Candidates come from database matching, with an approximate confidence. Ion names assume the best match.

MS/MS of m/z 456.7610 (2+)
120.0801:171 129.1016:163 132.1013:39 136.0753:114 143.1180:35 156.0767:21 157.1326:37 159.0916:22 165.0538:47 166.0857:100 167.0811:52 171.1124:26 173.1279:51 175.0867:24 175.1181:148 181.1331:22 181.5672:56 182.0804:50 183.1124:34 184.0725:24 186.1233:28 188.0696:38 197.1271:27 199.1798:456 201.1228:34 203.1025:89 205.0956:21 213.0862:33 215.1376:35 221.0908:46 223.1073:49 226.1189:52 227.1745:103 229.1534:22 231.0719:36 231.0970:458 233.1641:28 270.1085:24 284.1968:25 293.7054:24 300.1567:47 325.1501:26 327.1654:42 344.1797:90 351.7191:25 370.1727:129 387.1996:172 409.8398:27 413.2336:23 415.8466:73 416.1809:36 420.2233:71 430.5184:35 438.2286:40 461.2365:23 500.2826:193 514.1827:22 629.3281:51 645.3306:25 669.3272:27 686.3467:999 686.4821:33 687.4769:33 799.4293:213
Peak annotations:
* 175.12 = y1 +R
* 387.20 = y3 +PD
* 500.28 = y4 +I
* 629.33 = y5 +E
* 686.35 = y6 +G
* 799.43 = y7 +L
* 227.17 = b2 +LL
* 284.20 = b3 +G
* 413.23 = b4 +E
* 370.17 = y3-NH3
* 669.33 = y6-NH3
* 199.18 = a2
* 143.12 = int. LG-CO
* 171.11 = int. LG
* 213.09 = int. PD
* 300.16 = int. LGE
Sequences that fit:
1. LLGEIPDR (95%)
Formula: C40H69N11O13
Bond coverage: 6 of 7
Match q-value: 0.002
Source protein: 26S proteasome non-ATPase regulatory subunit 3 (PSMD3, O43242)
Residues whose order the peaks leave open: P6-D7

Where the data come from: The sample analysed here came from Homo sapiens. Digestion protease: chymotrypsin. Data were collected with HCD fragmentation on Orbitrap Eclipse.